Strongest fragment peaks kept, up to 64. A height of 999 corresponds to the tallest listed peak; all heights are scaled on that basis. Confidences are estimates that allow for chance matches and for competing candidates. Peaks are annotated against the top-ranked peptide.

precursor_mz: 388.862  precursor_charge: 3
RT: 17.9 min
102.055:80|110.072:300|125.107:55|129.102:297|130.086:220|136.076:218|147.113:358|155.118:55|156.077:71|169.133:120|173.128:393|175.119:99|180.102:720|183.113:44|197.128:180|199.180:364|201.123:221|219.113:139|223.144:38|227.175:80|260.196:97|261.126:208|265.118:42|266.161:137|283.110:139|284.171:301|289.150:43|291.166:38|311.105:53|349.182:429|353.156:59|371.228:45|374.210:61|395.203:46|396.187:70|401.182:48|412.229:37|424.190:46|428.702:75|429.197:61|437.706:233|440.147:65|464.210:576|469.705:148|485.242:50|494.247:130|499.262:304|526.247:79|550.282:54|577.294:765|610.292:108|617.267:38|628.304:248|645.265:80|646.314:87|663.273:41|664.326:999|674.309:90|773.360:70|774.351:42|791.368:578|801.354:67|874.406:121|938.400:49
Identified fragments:
- 147.113: y1
- 284.171: y2
- 412.229: y3
- 499.262: y4
- 628.304: y5
- 791.368: y6
- 396.187: y6++
- 938.400: y7
- 469.705: y7++
- 526.247: y8++
- 227.175: b2
- 374.210: b3
- 129.102: y1-H2O
- 130.086: y1-NH3
- 266.161: y2-H2O
- 395.203: y3-NH3
- 610.292: y5-H2O
- 773.360: y6-H2O
- 874.406: y7-CH4SO
- 437.706: y7-CH4SO++
- 494.247: y8-CH4SO++
- 199.180: a2
- 353.156: SQH internal
- 424.190: LM[+15.9949]Y internal
- 440.147: M[+15.9949]YE internal
- 102.055: immonium E
- 110.072: immonium H
- 136.076: immonium Y
Plausible peptides:
  ILM[+15.9949]YESQHK: 99%
Chemical formula: C51H81N13O16S | Calculated mass: 1163.5645 Da | Bond coverage: 8 of 8 | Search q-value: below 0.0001

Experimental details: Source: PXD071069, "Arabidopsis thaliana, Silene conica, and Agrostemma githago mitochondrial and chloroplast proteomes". Sample details: organism: Arabidopsis thaliana; strain: Col-0; material: purified chloroplasts from rosette leaves; time: about 9 weeks after sowing; medium: potting mix, short day (10 h light); extract: PreOmics iST lysis, S-trap tryptic digest. Proteolysis: trypsin. Mass spectrometer Q Exactive HF, fragmentation HCD.